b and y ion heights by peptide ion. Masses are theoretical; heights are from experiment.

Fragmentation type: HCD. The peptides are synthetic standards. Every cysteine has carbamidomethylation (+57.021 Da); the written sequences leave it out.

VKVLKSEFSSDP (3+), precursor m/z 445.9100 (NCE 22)
116.071, 94 (y1);
228.171, 15 (b2);
231.098, 6 (y2);
327.239, 6 (b3);
440.323, 5 (b4);
509.800, 4 (b9^2);
553.316, 5 (b10^2);
568.418, 3 (b5);
610.830, 100 (b11^2);
784.493, 1 (b7)

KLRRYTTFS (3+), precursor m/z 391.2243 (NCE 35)
106.050, 100 (y1);
242.186, 8 (b2);
253.118, 6 (y2);
277.698, 3 (b4^2);
409.753, 6 (b6^2);
460.277, 56 (b7^2);
522.285, 4 (y8^2);
533.811, 13 (b8^2);
919.547, 1 (b7)

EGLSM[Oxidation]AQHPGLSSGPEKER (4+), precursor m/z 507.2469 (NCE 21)
187.071, 3 (b2);
300.155, 1 (b3);
329.680, 1 (y5^2);
386.203, 7 (y11^3);
431.890, 18 (y12^3);
474.576, 12 (y13^3);
498.255, 100 (y14^3);
547.267, 47 (y15^3);
576.277, 60 (y16^3);
578.801, 10 (y11^2);
613.972, 8 (y17^3);
632.979, 6 (y18^3);
647.331, 4 (y12^2);
711.360, 1 (y13^2);
746.879, 1 (y14^2);
797.862, 2 (b16^2)

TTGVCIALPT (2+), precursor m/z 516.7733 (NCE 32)
203.103, 100 (b2);
217.118, 73 (y2);
260.124, 34 (b3);
330.202, 9 (y3);
359.193, 16 (b4);
519.223, 10 (b5);
632.307, 13 (b6);
703.344, 25 (b7);
816.428, 11 (b8)